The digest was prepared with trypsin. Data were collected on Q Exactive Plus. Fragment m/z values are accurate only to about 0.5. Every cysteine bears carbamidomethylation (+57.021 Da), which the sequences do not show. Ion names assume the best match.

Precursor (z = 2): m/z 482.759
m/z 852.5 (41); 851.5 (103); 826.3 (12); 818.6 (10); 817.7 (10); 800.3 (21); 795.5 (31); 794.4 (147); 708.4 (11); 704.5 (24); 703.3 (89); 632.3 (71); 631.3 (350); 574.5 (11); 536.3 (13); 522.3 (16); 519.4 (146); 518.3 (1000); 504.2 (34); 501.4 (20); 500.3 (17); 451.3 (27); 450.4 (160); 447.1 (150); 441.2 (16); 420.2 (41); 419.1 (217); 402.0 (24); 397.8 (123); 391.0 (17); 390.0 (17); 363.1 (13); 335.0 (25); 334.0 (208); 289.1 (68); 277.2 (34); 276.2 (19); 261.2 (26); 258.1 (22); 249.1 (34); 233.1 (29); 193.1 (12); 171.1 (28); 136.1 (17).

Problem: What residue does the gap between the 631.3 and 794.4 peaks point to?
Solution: Gap of 163.1 observed, consistent with residue mass 163.1 for tyrosine (Y).

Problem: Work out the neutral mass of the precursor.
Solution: Taking the proton mass 1.00728 off the m/z and then multiplying by 2 gives 963.503 Da.

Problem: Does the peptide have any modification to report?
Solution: No.

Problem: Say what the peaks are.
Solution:
| m/z | ion |
|---|---|
| 136.1 | imm. Y |
| 171.1 | b(2) |
| 258.1 | y(2)-H2O |
| 276.2 | y(2) |
| 334.0 | b(3) |
| 397.8 | y(7)²⁺ |
| 447.1 | b(4) |
| 504.2 | b(5) |
| 518.3 | y(5) |
| 519.4 | y(5) iso1 |
| 631.3 | y(6) |
| 632.3 | y(6) iso1 |
| 794.4 | y(7) |
| 795.5 | y(7) iso1 |
| 800.3 | b(8)-H2O |
| 851.5 | y(8) |
| 852.5 | y(8) iso1 |

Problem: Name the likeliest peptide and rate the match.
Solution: LGYIGGQEK [0.99]

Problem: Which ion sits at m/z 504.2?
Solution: The m/z 504.2 peak is b(5), meaning the first 5 residues (LGYIG), charge 1+.

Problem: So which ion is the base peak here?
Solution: m/z 518.3, ion y(5), the last 5 residues (GGQEK), charge 1+.

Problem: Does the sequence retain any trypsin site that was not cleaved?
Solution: Zero missed sites.